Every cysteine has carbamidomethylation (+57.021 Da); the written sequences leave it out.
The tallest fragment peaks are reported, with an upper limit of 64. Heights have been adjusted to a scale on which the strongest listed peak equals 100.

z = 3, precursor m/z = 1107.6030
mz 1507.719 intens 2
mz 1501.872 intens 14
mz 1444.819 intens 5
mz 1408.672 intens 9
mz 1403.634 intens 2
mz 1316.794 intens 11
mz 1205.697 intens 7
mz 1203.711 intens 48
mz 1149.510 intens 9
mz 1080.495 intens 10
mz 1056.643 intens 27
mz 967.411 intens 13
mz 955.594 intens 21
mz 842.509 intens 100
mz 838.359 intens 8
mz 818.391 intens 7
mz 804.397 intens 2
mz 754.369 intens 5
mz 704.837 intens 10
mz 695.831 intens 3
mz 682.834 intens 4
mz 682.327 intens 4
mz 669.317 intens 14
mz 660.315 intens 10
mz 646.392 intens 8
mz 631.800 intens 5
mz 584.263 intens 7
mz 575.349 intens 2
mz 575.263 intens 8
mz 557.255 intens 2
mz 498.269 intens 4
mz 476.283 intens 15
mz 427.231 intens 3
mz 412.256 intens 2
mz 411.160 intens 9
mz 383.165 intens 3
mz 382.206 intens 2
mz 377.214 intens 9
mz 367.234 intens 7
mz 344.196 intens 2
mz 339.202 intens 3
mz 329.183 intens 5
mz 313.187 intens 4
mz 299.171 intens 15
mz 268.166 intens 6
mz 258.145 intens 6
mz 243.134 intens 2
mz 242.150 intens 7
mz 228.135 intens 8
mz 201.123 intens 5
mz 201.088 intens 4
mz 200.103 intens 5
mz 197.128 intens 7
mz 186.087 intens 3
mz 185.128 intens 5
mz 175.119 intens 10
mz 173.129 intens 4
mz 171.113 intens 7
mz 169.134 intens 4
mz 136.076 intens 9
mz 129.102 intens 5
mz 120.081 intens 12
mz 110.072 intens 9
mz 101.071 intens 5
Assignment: SDAHPSTAAELSLGAVAGALGQLFTIPVAVVTTR
ID confidence: 99%
Modifications: none | Monoisotopic mass: 3319.7776 Da | Mass error: +2.9 ppm | Explained intensity: 91% | Bond coverage: 20 of 33 | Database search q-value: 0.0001
Peak identities: 101.071: Imm-Q, 110.072: Imm-H, 120.081: Imm-F, 169.134: int. PV-CO, 171.113: int. LG, 173.129: int. LS-CO, 175.119: y1, 185.128: int. AL, 186.087: int. GQ, 197.128: int. PV, 200.103: int. AGA, 201.088: int. AE, 201.123: int. LS, 228.135: int. GAV, 242.150: int. QL, 243.134: int. EL, 258.145: int. SLG, 268.166: int. PVA, 299.171: int. LGQ, 313.187: int. AGAL, 329.183: int. SLGA, 367.234: int. PVAV, 377.214: y3, 383.165: a4, 411.160: b4, 412.256: int. LGQL, 476.283: y4, 557.255: int. PSTAAE, 575.263: b12-H2O++, 575.349: y5, 584.263: b12++, 631.800: b13-H2O++, 646.392: y6, 660.315: b14-H2O++, 669.317: b14++, 695.831: b15-H2O++, 704.837: b15++, 754.369: b16++, 818.391: b18++, 838.359: b9, 842.509: y8, 955.594: y9, 967.411: b10, 1056.643: y10, 1080.495: b11, 1149.510: b12-H2O, 1203.711: y11, 1316.794: y12, 1408.672: b15, 1501.872: y14, 1507.719: b16

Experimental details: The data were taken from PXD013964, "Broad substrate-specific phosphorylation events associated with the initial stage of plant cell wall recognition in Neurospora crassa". The sample was obtained from Neurospora crassa. The sample: strain: FGSC 2489; genotype: wild type; medium: Vogel's salts, pre-grown on 2% sucrose; treatment: glucomannodextrins; dose: 2 mM; time: 2 minute. Protease used: trypsin. The measurements were made on Q Exactive.